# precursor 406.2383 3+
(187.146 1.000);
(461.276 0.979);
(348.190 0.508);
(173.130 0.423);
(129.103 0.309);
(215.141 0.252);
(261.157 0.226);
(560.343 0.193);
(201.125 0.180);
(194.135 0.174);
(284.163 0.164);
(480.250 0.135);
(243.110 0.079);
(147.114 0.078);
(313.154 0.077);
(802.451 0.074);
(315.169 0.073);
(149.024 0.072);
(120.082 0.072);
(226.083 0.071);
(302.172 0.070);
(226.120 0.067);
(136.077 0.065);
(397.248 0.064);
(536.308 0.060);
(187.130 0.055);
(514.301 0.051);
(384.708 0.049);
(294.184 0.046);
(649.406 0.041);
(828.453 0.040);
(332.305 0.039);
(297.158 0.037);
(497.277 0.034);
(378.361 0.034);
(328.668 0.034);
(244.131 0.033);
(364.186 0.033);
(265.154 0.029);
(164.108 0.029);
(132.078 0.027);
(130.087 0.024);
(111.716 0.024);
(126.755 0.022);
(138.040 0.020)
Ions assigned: 129.103 [y1-H2O], 130.087 [y1-NH3], 147.114 [y1], 173.130 [IS-CO internal], 187.146 [a2], 201.125 [IS internal], 215.141 [b2], 243.110 [NQ internal], 244.131 [y2-NH3], 261.157 [y2], 284.163 [b3-H2O], 297.158 [SIN-H2O internal], 302.172 [b3], 315.169 [SIN internal], 348.190 [y3], 397.248 [b4-H2O], 461.276 [y4], 560.343 [y5], 802.451 [y7]
Best hit: TISINQVLSNK [0.99]
Chemical formula: C52H93N15O18
Theoretical neutral mass: 1215.6823 Da
Precursor error: +8.8 ppm
Explained intensity: 77%
Bonds covered: 8 of 10
Taxon: Homo sapiens
Measured neutral mass: 1215.693 Da

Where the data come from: The sample derives from Homo sapiens. Enzyme used for proteolysis: trypsin. The data were collected using HCD fragmentation.